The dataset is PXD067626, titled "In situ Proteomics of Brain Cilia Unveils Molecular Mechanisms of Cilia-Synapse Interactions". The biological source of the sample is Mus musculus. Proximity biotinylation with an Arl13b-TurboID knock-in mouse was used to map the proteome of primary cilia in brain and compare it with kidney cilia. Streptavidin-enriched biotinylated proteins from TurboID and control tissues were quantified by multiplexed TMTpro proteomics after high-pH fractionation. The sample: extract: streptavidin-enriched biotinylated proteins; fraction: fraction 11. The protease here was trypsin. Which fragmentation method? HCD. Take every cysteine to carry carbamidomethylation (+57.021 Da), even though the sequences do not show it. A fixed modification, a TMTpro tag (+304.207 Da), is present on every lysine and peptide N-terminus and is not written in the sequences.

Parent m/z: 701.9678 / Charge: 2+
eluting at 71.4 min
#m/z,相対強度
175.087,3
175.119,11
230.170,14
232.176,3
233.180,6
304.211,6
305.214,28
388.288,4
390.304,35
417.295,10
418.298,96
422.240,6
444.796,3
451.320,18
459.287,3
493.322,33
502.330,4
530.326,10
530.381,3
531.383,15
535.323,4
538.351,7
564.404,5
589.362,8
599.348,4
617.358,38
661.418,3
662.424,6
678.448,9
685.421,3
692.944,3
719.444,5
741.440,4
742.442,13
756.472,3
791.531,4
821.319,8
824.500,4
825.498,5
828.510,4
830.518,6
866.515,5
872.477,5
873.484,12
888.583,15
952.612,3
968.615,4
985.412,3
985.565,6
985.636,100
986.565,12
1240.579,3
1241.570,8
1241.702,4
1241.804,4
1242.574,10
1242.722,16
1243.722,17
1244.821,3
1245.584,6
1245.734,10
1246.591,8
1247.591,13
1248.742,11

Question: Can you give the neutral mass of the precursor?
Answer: The value is 1401.921 Da, the product of (m/z − 1.00728) and 2.

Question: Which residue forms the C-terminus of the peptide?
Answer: K = lysine.

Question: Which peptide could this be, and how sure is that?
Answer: {"LPPLNLK": "confident, 99%"}

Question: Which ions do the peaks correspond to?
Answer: y6 = 985.636; b1 = 418.298; a1 = 390.304; y6²⁺ = 493.322; intact tag = 305.214; y1 = 451.320; y5 = 888.583; y3 = 678.448; internal PPLN = 422.240; y2 = 564.404; y4 = 791.531; y6-NH3 = 968.615; internal PPLNL = 535.323; b6 = 952.612; y3-NH3 = 661.418; y5²⁺ = 444.796

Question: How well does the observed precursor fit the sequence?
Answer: Against the calculated m/z of 701.9675, the error is +0.4 ppm.

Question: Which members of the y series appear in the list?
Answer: y1, y2, y3, y4, y5 and y6.